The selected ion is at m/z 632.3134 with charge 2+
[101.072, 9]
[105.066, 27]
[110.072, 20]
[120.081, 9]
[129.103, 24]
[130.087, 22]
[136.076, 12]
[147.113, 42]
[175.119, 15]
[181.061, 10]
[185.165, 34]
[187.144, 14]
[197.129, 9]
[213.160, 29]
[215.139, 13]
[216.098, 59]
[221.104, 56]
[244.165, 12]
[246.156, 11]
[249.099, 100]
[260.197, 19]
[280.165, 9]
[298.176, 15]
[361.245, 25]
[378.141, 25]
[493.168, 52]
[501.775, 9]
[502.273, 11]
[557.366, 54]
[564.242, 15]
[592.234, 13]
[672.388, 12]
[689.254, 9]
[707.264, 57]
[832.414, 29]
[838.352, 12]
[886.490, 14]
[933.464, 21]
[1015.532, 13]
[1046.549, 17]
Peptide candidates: {"(pyro)-QHEDVDPVTIK": "99%"}
Mods: cyclisation to pyroglutamate on the N-terminus; Molecular formula: C55H86N14O20; Share of listed intensity explained: 67%; Residues whose order the peaks leave open: Q1-H2, P7-V8
Fragment assignments: b2 249.099, b6 707.264, a2 221.104, y5 557.366, b4 493.168, y1 147.113, b3 378.141, y3 361.245, y1-H2O 129.103, y1-NH3 130.087, immonium H 110.072, y2 260.197, a5 564.242, internal PVT 298.176, internal TI-CO 187.144, y8 886.490, b5 592.234, internal TI 215.139, y9 1015.532, y6 672.388, internal PVT-H2O 280.165, immonium Q 101.072, internal PV 197.129, b6-H2O 689.254

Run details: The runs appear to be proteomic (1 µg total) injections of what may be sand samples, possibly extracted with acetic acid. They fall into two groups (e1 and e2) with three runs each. Proteolysis was carried out with trypsin. Fragment ions were generated by HCD.